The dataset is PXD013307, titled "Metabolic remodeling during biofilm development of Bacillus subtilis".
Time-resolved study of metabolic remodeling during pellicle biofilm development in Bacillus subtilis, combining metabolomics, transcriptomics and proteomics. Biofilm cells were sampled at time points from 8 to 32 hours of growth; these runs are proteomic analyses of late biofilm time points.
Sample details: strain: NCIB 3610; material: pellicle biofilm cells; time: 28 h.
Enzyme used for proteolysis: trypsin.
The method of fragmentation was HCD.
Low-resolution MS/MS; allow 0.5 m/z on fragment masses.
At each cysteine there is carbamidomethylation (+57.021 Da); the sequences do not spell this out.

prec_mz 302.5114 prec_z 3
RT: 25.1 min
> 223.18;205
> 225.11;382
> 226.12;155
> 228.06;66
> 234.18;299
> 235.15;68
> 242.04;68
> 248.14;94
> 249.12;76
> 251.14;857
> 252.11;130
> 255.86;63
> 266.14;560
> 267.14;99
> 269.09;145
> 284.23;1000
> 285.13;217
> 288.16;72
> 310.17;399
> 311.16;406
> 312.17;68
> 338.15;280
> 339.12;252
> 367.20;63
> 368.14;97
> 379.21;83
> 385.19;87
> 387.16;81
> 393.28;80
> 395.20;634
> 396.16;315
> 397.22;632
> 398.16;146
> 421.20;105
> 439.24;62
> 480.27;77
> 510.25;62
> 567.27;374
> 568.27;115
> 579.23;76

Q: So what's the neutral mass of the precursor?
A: 904.512 Da, where the mass equals 3 times (m/z − 1.00728).

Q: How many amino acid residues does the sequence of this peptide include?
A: A total of 9 residues.

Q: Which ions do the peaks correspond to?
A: y4^2 (255.86), y2-H2O (266.14), y2 or y5^2 (284.23), y3-H2O (379.21), y3 (397.22), y3 isotope (398.16), y4 (510.25), y5 (567.27), y5 isotope (568.27)

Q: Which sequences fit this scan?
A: [Gln->pyro-Glu]-QGGLGIIHK [near certain]

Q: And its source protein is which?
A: Inosine-5'-monophosphate dehydrogenase (guaB, P21879), residues 66 to 74.

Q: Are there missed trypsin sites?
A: None.

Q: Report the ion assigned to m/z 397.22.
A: mz=397.22; ion=y3; description=the last 3 residues (IHK), charge 1+